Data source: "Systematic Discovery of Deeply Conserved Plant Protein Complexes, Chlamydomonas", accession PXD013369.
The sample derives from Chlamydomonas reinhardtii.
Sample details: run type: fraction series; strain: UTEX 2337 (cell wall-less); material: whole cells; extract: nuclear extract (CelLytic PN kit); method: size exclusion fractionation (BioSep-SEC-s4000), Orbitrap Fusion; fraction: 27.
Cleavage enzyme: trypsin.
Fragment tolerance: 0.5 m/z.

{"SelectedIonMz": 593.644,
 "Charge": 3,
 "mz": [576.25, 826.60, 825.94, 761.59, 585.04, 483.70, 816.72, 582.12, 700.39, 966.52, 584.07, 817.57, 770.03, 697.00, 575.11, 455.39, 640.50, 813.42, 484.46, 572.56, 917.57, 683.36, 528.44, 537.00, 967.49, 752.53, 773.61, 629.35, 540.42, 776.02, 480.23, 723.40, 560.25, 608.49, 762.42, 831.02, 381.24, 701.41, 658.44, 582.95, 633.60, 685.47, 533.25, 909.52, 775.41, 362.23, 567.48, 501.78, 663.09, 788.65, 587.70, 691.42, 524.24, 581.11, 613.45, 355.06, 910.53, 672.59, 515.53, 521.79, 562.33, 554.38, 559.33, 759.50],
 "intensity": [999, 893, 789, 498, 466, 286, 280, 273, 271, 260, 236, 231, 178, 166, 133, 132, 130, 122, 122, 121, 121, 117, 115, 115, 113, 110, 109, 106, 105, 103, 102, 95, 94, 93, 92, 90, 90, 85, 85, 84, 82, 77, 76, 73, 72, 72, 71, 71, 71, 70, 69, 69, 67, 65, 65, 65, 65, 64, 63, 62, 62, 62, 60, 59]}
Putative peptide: KEEIEALGGEDKVFSK (prob. 99%)
Chemical formula: C78H127N19O28; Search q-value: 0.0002; Protein match: Splicing factor 3a, subunit 3 (CHLRE_06g297750v5, A0A2K3DQQ7); Protein positions: 70-85; Stretches of unproven order: G8-E10, S15-K16
Explained peaks: {"y3": 381.24, "y4": 480.23, "y5": 608.49, "y6": 723.40, "y6 2+": 362.23, "y9": 966.52, "y9 2+": 483.70, "y10 2+": 540.42, "y11 2+": 576.25, "y12 2+": 640.50, "y13 2+": 697.00, "y14 2+": 761.59, "y15 2+": 825.94, "b5": 629.35, "b6": 700.39, "b7": 813.42, "b14 2+": 773.61, "b6-NH3": 683.36, "y8 2+ or b9-H2O 2+": 455.39, "b6 M+1": 701.41, "y9 M+1": 967.49}